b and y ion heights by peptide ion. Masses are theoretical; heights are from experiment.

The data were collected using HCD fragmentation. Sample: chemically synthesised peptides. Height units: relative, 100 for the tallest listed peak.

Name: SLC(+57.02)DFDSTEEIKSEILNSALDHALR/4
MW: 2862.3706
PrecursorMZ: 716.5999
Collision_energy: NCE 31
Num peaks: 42
175.1190 45 y1
201.1234 90 b2
248.6532 23 y4(2+)
288.2030 16 y2
359.2401 25 y3
361.1540 21 b3
362.7086 21 y6(2+)
398.2272 17 y7(2+)
441.7432 18 y8(2+)
476.1810 9 b4
496.2990 97 y4
498.7647 33 y9(2+)
522.9581 9 y14(3+)
555.3067 30 y10(2+)
611.3260 69 y5
611.8488 14 y11(2+)
646.6812 6 y17(3+)
676.3701 7 y12(2+)
680.3638 14 y18(3+)
709.3745 29 y19(3+)
719.8860 26 y13(2+)
724.4100 74 y6
747.7167 36 y20(3+)
783.9335 44 y14(2+)
795.4471 50 y7
796.7396 27 y21(3+)
835.0819 23 y22(3+)
840.4756 25 y15(2+)
882.4792 79 y8
888.4254 26 y23(3+)
904.9969 21 y16(2+)
969.5182 27 y17(2+)
996.5221 100 y9
1020.0420 22 y18(2+)
1063.5580 38 y19(2+)
1109.6062 49 y10
1121.0715 35 y20(2+)
1194.6057 18 y21(2+)
1222.6902 16 y11
1252.1191 6 y22(2+)
1438.7649 23 y13
1566.8599 6 y14

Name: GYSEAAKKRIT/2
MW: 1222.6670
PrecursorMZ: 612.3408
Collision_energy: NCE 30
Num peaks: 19
120.0655 3 y1
221.0921 28 b2
308.1241 20 b3
389.2507 24 y3
394.2610 25 y7(2+)
458.7823 24 y8(2+)
496.2696 37 b9(2+)
502.2984 100 y9(2+)
508.2038 9 b5
517.3456 36 y4
552.8116 46 b10(2+)
579.2409 8 b6
583.8300 14 y10(2+)
645.4406 32 y5
716.4777 52 y6
787.5148 51 y7
835.4308 6 b8
916.5574 18 y8
1003.5895 38 y9

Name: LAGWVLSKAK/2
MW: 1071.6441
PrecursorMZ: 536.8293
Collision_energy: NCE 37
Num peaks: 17
147.1128 10 y1
185.1284 51 b2
218.1499 17 y2
242.1499 21 b3
323.2183 3 y6(2+)
346.2449 20 y3
416.2580 8 y7(2+)
428.2292 10 b4
433.2769 54 y4
444.7687 14 y8(2+)
480.2873 16 y9(2+)
527.2977 8 b5
546.3610 86 y5
645.4294 100 y6
831.5087 16 y7
888.5302 73 y8
959.5673 33 y9

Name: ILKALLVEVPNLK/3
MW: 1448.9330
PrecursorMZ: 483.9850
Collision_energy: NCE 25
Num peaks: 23
147.1128 1 y1
227.1754 7 b2
236.1499 13 y4(2+)
260.1969 4 y2
285.6841 4 y5(2+)
326.7415 6 b6(2+)
374.2398 3 y3
376.2756 4 b7(2+)
399.7396 9 y7(2+)
426.3075 15 b4
440.7969 7 b8(2+)
471.2926 100 y4
539.3915 18 b5
570.3610 38 y5
612.3897 19 y11(2+)
652.4756 61 b6
668.9318 11 y12(2+)
699.4036 80 y6
751.5440 15 b7
798.4720 19 y7
880.5866 23 b8
911.5560 2 y8
1095.6772 2 y10

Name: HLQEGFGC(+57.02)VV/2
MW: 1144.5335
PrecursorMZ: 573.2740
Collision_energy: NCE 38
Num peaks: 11
118.0863 30 y1
217.1547 26 y2
251.1503 42 b2
283.1401 17 b5(2+)
379.2088 26 b3
385.1850 6 b7(2+)
508.2514 33 b4
565.2729 100 b5
712.3413 47 b6
769.3628 53 b7
929.3934 37 b8

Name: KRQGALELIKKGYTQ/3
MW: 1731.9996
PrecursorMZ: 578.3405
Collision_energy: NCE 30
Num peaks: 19
147.0764 100 y1
248.1241 27 y2
327.7059 18 b6(2+)
392.2272 45 b7(2+)
419.2451 9 y7(2+)
448.7693 64 b8(2+)
475.7871 27 y8(2+)
505.3113 18 b9(2+)
541.3205 9 b5
596.3038 18 y5
654.4045 18 b6
724.3988 45 y6
743.4487 27 b13(2+)
783.4471 36 b7
793.9725 64 b14(2+)
837.4828 36 y7
896.5312 18 b8
950.5670 18 y8
1009.6153 18 b9

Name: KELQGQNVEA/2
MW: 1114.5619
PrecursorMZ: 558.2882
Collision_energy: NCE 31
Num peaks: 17
219.0975 20 y2
258.1448 6 b2
278.6581 2 b5(2+)
318.1660 4 y3
342.6874 7 b6(2+)
371.2289 18 b3
399.7089 34 b7(2+)
432.2089 2 y4
449.2431 28 b8(2+)
499.2875 25 b4
513.7643 1 b9(2+)
556.3090 7 b5
684.3675 31 b6
745.3475 1 y7
798.4105 100 b7
897.4789 62 b8
1026.5215 5 b9

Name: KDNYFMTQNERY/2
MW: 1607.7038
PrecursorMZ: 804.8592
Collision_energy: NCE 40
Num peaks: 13
182.0812 20 y1
244.1292 58 b2
338.1823 63 y2
358.1721 17 b3
467.2249 14 y3
521.2354 14 b4
581.2678 20 y4
709.3264 22 y5
810.3741 61 y6
941.4146 93 y7
1088.4829 100 y8
1251.5463 24 y9
1365.5892 15 y10

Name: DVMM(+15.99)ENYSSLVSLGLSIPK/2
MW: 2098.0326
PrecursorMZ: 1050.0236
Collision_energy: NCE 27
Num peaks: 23
244.1656 100 y2
346.1431 11 b3
357.2496 11 y3
444.2816 20 y4
493.1785 8 b4
614.3872 42 y6
622.2211 6 b5
736.2640 8 b6
814.5033 66 y8
877.4557 9 y16(2+)
899.3274 33 b7
913.5717 36 y9
942.9759 20 y17(2+)
986.3594 8 b8
1026.6558 9 y10
1113.6877 34 y11
1186.4755 10 b10
1200.7198 94 y12
1285.5439 7 b11
1363.7832 30 y13
1477.8260 40 y14
1606.8687 28 y15
1753.9041 8 y16

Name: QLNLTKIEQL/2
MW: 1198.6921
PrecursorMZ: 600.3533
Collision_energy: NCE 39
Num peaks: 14
132.1019 34 y1
242.1499 100 b2
260.1605 20 y2
356.1928 23 b3
389.2031 7 y3
469.2769 4 b4
470.7767 4 b8(2+)
502.2871 4 y4
534.8060 2 b9(2+)
630.3821 20 y5
731.4298 21 y6
844.5139 5 y7
940.5462 5 b8
958.5568 5 y8

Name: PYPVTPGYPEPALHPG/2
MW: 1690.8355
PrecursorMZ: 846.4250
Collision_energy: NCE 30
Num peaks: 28
173.0921 33 y2
261.1234 61 b2
310.1510 24 y3
358.1761 20 b3
409.2138 3 y8(2+)
423.2350 3 y4
457.2445 17 b4
494.2722 1 y5
558.2922 16 b5
567.7825 20 y11(2+)
591.3250 29 y6
618.3064 20 y12(2+)
655.3450 3 b6
716.3670 21 y14(2+)
720.3675 1 y7
760.3826 2 b14(2+)
797.8986 4 y15(2+)
817.4203 50 y8
875.4298 4 b8
980.4836 5 y9
1037.5051 11 y10
1101.5251 3 b10
1134.5579 100 y11
1235.6055 23 y12
1269.6150 3 b12
1334.6740 5 y13
1382.6991 5 b13
1431.7267 17 y14